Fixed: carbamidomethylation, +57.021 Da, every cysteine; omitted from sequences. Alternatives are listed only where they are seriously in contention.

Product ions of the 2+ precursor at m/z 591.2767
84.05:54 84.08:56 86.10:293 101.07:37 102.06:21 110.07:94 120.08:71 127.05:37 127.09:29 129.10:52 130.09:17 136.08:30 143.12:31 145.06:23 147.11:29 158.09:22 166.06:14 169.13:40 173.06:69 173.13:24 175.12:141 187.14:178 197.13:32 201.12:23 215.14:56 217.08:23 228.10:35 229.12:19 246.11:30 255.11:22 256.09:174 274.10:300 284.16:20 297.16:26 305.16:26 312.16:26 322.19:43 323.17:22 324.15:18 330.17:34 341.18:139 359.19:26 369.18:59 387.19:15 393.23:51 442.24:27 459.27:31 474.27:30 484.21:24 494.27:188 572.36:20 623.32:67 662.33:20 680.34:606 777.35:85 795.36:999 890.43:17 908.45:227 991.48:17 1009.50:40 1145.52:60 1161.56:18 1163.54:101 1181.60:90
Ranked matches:
1. GDTLDGETAFR | 0.99
Modified residues: none | Chemical formula: C49H76N14O20 | Explained intensity: 78% | Cleavages seen: 9 of 10 | Protein: Alanine--tRNA ligase (alaS, A0A7H8UDQ4) | Residues: 387-397 | Species: Enterobacter cloacae
What each peak is: imm E-H2O (84.05), imm L/I (86.10), imm E (102.06), imm F (120.08), a2 (145.06), y1-NH3 (158.09), b2 (173.06), y1 (175.12), int(TL-CO) (187.14), int(TL-H2O) (197.13), int(LD-CO) (201.12), int(TL) (215.14), int(DT) (217.08), int(LD) (229.12), a3 (246.11), b3-H2O (256.09), b3 (274.10), y2-NH3 (305.16), int(DTL-H2O) (312.16), y2 (322.19), int(DTL) (330.17), a4 (359.19), b4-H2O (369.18), b4 (387.19), y3 (393.23), b5-H2O (484.21), y4 (494.27), y5 (623.32), y6-H2O (662.33), y6 (680.34), y7-H2O (777.35), y7 (795.36), y8-H2O (890.43), y8 (908.45), y9-H2O (991.48), y9 (1009.50)

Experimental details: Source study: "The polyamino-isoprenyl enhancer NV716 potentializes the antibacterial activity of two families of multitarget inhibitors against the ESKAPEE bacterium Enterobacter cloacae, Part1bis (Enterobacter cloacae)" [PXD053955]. Sample source (organism): Enterobacter cloacae. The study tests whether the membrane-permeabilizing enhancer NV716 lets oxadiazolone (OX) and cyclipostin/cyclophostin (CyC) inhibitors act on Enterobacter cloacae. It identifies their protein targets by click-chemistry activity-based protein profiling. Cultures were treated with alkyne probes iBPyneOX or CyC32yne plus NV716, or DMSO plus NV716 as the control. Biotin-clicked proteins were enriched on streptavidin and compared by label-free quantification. Sample conditions: strain: ATCC 23355; material: cell lysate; extract: streptavidin enrichment of click-labelled proteins. Digestion protease: trypsin. Acquired on Q Exactive Plus. Where isotope peaks gave a fragment's charge, it was converted to its singly charged m/z.